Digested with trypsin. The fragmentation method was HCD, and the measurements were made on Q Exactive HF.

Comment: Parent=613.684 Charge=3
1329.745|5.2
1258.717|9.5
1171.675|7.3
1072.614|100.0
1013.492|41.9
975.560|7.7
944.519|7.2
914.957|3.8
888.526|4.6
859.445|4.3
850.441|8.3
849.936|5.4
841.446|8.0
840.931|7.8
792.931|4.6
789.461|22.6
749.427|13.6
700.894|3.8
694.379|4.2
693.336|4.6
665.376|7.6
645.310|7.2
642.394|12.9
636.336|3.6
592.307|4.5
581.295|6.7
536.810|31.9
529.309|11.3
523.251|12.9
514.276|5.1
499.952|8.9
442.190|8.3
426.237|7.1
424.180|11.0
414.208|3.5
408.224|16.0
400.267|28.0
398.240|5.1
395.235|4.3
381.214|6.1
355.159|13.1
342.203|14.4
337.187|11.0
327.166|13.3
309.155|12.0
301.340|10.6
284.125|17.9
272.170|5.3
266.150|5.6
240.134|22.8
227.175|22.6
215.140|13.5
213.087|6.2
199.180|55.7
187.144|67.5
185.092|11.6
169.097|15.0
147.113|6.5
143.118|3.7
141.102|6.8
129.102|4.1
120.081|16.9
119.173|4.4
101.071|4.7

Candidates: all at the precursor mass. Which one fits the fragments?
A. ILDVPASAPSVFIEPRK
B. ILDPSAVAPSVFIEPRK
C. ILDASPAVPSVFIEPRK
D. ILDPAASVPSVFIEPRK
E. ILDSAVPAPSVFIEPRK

Select D (ILDPAASVPSVFIEPRK). Totals of matched b and y ions: 13 for A, 14 for B, 14 for C, 18 for D and 13 for E.

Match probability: 0.99
Interpreted peaks: 147.113: y1 +K; 400.267: y3 +PR; 529.309: y4 +E; 642.394: y5 +I; 789.461: y6 +F; 395.235: y6++; 888.526: y7 +V; 975.560: y8 +S; 1072.614: y9 +P; 536.810: y9++; 1171.675: y10 +V; 1258.717: y11 +S; 1329.745: y12 +A; 665.376: y12++; 700.894: y13++ +A; 749.427: y14++ +P; 499.952: y14+++; 227.175: b2 +IL; 342.203: b3 +D; 129.102: y1-H2O; 199.180: a2; 141.102: int PA-CO; 169.097: int PA; 185.092: int PS; 213.087: int DP; 240.134: int PAA; 284.125: int DPA; 327.166: int PAAS; 355.159: int DPAA; 426.237: int PAASV; 120.081: F immonium